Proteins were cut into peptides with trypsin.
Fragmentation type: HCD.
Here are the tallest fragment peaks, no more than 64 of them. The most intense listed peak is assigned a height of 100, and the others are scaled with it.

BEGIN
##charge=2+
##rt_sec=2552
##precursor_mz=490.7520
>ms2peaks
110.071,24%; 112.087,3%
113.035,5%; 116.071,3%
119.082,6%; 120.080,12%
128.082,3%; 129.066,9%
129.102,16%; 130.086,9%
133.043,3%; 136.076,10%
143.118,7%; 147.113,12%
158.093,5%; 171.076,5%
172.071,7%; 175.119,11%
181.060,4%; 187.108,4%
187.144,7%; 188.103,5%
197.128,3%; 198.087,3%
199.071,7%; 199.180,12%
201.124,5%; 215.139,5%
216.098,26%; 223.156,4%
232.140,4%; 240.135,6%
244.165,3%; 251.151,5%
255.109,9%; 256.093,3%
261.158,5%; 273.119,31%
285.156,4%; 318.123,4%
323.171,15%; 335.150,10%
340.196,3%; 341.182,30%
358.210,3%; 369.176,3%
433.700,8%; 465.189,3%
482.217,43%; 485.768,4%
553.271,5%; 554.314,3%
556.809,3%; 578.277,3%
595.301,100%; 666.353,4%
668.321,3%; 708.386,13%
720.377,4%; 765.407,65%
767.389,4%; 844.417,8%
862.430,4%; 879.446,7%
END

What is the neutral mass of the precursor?
A neutral mass of 979.489 Da follows from (m/z − 1.00728) × 2.

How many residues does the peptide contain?
9 amino acid residues.

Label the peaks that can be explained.
175.119: y1
232.140: y2
335.150: y3
482.217: y4
595.301: y5
708.386: y6
765.407: y7
879.446: y8
216.098: b2
273.119: b3
158.093: y1-17
318.123: y3-17
465.189: y4-17
578.277: y5-17
862.430: y8-17
198.087: b2-18
199.071: b2-17
255.109: b3-18
256.093: b3-17
369.176: b4-17
188.103: a2
172.071: int NG
261.158: int LF
285.156: int NGI
112.087: imm R-17
120.080: imm F

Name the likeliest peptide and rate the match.
  TNGILFCGR [very high]

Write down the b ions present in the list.
b2 and b3.

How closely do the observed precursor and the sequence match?
That is an error of -1.5 ppm, since the calculated m/z is 490.7527.

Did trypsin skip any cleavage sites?
None were missed.

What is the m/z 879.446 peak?
Identity of m/z 879.446: y8 - the last 8 residues (NGILFCGR), charge 1+.